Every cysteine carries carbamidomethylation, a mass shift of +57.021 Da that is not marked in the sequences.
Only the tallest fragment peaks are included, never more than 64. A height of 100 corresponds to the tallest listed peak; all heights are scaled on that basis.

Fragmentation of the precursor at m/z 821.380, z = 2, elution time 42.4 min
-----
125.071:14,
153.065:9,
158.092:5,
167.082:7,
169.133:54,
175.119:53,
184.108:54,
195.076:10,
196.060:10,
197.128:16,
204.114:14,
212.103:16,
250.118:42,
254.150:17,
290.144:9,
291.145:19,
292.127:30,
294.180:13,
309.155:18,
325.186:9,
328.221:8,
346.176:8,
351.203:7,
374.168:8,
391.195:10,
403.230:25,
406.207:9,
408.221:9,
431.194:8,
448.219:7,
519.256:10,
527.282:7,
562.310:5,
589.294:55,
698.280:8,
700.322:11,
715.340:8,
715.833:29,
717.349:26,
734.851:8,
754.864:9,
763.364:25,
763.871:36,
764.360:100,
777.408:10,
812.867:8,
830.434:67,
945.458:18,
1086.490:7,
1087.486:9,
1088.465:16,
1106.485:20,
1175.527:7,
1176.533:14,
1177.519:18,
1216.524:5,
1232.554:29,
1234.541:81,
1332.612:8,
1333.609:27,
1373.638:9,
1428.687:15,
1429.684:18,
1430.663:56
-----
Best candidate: NPPVGACDLQ(+0.98)GELDR
Reliability: leaning
Also possible: NPPVGACDLQGELDR with an M+1 precursor - doubtful
Protein: Nucleoside diphosphate-linked moiety X motif 6 (NUDT6, P53370)
Location: 38-52
Measured neutral mass: 1640.745 Da
Peak assignments, taking the likeliest candidate:
ion	m/z
y1+	175.119
y2+	290.144
y3+	403.230
y5+	589.294
y9+	1106.485
y10+	1177.519
y11+	1234.541
y12+	1333.609
y13+	1430.663
y13++	715.833
y14++	764.360
b2+	212.103
b3+	309.155
b4+	408.221
y1-NH3+	158.092
y6-H2O+	700.322
y9-H2O+	1088.465
y11-H2O+	1216.524
b2-NH3+	195.076
b3-H2O+	291.145
b3-NH3+	292.127
b4-NH3+	391.195
b5-NH3+	448.219
b6-NH3+	519.256
a2+	184.108
p-NH3++	812.867
int(PV-CO)	169.133
int(PV)	197.128
int(PVG)	254.150
int(PPV)	294.180
int(PVGA)	325.186
int(PPVG)	351.203

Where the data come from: Source organism: Homo sapiens. Protein cleavage by trypsin. Fragmentation technique: HCD.